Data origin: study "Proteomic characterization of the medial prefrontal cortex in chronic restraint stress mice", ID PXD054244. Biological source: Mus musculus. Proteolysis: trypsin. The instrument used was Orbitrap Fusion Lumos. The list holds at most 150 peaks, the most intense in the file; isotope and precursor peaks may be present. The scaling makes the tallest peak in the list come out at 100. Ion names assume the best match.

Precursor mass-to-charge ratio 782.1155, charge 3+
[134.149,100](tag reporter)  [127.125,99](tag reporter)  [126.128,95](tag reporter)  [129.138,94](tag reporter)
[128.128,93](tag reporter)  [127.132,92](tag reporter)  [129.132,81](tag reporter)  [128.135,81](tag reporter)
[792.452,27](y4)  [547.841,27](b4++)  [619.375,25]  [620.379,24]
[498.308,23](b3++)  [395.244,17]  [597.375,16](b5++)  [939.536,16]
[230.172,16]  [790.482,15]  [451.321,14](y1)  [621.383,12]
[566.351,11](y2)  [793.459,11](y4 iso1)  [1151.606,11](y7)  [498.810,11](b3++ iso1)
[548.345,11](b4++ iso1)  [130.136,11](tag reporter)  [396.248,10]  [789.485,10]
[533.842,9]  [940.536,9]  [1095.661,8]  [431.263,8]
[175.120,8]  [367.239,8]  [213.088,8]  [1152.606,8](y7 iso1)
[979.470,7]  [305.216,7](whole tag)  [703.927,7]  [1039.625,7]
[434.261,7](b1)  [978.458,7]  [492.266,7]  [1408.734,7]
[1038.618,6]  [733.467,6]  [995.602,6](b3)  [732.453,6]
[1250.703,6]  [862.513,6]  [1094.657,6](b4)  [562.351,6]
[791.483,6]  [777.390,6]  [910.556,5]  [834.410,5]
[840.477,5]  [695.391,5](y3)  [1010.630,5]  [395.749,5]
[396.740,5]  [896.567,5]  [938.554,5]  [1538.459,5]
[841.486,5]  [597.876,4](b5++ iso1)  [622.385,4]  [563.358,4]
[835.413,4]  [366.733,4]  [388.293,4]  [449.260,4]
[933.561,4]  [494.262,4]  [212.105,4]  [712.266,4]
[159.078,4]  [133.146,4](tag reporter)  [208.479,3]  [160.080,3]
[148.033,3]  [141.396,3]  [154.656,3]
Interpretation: [TMTpro]-EK[TMTpro]EVVPDFPEDK[TMTpro] (0.99)
Modified residues: a TMTpro tag on the N-terminus, a TMTpro tag on K2 and a TMTpro tag on K12; Formula: C88[13C]21H173N17[15N]6O32; Theoretical neutral mass: 2343.3144 Da; Precursor mass error: +4.4 ppm; Cleavages seen: 8 of 11; Taxon: Mus musculus; Order not fixed by the main ion series: K2-E3, P6-F8